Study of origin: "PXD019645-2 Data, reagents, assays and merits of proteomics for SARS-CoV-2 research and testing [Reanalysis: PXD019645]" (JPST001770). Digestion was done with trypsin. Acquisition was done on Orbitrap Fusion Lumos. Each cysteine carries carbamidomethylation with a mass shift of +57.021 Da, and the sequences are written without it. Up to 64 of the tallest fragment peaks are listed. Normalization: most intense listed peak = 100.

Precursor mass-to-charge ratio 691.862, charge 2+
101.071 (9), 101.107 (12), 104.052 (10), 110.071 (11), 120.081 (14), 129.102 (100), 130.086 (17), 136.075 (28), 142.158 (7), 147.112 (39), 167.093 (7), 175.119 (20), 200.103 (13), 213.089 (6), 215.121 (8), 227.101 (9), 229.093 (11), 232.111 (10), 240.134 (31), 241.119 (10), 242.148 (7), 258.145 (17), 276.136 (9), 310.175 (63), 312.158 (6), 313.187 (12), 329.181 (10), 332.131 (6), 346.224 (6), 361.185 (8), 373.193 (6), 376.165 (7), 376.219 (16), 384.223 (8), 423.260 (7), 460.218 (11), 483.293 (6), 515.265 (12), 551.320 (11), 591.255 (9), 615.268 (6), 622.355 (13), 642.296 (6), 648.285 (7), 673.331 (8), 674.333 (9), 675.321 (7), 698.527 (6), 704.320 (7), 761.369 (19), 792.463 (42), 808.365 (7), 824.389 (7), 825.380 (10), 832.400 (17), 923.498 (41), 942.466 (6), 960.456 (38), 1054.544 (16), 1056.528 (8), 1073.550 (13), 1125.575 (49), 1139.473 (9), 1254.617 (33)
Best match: KEAMMGLAQLYK [50%]; else KEAMMGLAQIYK [50%]
Leucine and isoleucine cannot be told apart here.
Observed mass: 1381.709 Da
What each peak is (first sequence):
101.071 → immonium Q
101.107 → a1
104.052 → immonium M
129.102 → y1-H2O
130.086 → y1-NH3
136.075 → immonium Y
147.112 → y1
200.103 → internal AQ
240.134 → b2-H2O
241.119 → b2-NH3
242.148 → internal QL
258.145 → b2
310.175 → y2
312.158 → b3-NH3
313.187 → internal LAQ
329.181 → b3
423.260 → y3
460.218 → b4
551.320 → y4
591.255 → b5
622.355 → y5
648.285 → b6
761.369 → b7
792.463 → y7
832.400 → b8
923.498 → y8
942.466 → b9-H2O
960.456 → b9
1054.544 → y9
1056.528 → b10-NH3
1073.550 → b10
1125.575 → y10
1254.617 → y11